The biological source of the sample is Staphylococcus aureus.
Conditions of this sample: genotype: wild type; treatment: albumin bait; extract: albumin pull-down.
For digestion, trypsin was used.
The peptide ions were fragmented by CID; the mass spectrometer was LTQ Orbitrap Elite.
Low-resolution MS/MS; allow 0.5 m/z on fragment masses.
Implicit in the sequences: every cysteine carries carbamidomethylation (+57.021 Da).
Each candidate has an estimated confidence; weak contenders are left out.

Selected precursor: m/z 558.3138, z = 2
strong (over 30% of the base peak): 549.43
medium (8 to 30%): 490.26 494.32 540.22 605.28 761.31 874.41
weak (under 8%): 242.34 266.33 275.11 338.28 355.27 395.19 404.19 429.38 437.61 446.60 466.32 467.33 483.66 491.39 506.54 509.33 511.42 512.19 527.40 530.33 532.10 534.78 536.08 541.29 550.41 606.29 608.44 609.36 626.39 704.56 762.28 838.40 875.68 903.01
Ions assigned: 355.27 b3 | 395.19 b4-NH3 | 490.26 y4 | 491.39 y4 13C | 494.32 b5-NH3 or y9(2+) | 511.42 b5 | 549.43 precursor-H2O(2+) | 605.28 y5 | 606.29 y5 13C | 608.44 b6-H2O | 626.39 b6 | 761.31 y7 | 762.28 y7 13C | 874.41 y8
Putative peptide: QILGVDPAFR
Match probability: 99%
Not ruled out: none
Elemental formula: C51H82N14O14 | Mass error: -0.4 ppm | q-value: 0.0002